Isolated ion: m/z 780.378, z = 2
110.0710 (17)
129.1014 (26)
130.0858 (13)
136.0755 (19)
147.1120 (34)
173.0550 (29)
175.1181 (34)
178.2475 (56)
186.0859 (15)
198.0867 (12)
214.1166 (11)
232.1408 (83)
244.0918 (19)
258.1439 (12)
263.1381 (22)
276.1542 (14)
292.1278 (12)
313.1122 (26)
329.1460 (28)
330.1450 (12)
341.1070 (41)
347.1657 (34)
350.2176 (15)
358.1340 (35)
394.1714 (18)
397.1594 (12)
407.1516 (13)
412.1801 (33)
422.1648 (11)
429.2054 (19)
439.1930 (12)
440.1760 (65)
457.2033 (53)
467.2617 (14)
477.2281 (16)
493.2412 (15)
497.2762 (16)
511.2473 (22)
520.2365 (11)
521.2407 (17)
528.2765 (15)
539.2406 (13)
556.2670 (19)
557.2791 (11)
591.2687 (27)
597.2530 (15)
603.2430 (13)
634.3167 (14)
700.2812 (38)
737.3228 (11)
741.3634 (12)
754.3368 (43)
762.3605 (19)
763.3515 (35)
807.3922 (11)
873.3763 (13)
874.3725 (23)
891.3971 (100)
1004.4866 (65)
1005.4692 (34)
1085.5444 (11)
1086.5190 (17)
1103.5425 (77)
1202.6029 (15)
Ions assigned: y1 +K = 147.11, y2 +E = 276.15, y4 +NS = 477.23, y5 +N = 591.27, y6 +Y = 754.34, y7 +H = 891.40, y9 +VI = 1103.54, y10 +V = 1202.60, b2 +N(+0.98)G = 173.06, b3 +A = 244.09, b4 +N = 358.13, b5 +V = 457.20, b6 +V = 556.27, y1-H2O = 129.10, y1-NH3 = 130.09, y2-H2O = 258.14, y7-H2O = 873.38, y7-NH3 = 874.37, y9-H2O = 1085.54, y9-NH3 = 1086.52, b4-NH3 = 341.11, b5-H2O = 439.19, b5-NH3 = 440.18, b6-NH3 = 539.24, a5 = 429.21, a6 = 528.28, internal AN = 186.09, internal NV = 214.12, internal VIH = 350.22, immonium H = 110.07, immonium Y = 136.08
Sequences that fit:
1. N(+0.98)GANVVIHYNNSEK [good]
Modified residues: deamidation on N1; Formula: C66H102N20O24; Share of listed intensity explained: 52%; Backbone bonds with an ion: 11 of 13; From protein: Short-chain dehydrogenase/reductase SDR (Moth_0426, Q2RLD2); Neutral mass: 1558.741 Da; Order taken from the database: N1-G2, N11-S12

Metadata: The sample is from Moorella thermoacetica ATCC 39073. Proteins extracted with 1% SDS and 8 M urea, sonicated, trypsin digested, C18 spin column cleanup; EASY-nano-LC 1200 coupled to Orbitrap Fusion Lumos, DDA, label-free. Sample conditions: strain: ATCC 39073. Proteins were subjected to digestion with trypsin. How were the spectra acquired? On Orbitrap Fusion Lumos, using HCD.